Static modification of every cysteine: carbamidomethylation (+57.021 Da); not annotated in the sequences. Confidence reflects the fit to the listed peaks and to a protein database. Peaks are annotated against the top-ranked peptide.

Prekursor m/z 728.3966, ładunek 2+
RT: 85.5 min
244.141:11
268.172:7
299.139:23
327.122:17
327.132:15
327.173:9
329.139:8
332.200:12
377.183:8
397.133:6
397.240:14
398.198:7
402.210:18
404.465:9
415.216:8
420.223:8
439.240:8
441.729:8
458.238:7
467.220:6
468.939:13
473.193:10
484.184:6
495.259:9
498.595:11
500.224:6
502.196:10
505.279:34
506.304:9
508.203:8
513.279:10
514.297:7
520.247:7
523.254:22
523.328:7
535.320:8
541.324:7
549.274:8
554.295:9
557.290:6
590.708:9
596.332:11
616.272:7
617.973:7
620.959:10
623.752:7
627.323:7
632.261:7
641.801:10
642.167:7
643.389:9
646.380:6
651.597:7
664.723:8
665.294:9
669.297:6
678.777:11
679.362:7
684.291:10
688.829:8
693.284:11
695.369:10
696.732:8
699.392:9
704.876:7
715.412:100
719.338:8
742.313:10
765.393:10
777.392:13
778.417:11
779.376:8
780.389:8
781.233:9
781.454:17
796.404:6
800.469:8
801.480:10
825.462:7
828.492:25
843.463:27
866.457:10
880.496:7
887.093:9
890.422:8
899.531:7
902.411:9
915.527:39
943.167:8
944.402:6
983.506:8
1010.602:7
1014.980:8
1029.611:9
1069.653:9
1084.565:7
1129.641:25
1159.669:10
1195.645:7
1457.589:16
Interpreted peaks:
505.279	y5
715.412	y7 +PI
828.492	y8 +I
915.527	y9 +S
1129.641	y11 +TI
327.132	b2 +YY
1195.645	b10
1010.602	y10-H2O
506.304	y10-NH3^2
523.254	b4-H2O
299.139	a2
Rank 1: YYTISIPIPFGGK
Match confidence: secure
Formula: C72H106N14O18
Bond coverage: 6 of 12
Order not fixed by the main ion series: T3-I4, P7-I8, P9-F10, G11-K13

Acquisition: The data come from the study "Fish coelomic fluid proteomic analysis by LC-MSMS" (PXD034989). Proteolysis: trypsin. Analysis was carried out on timsTOF Pro.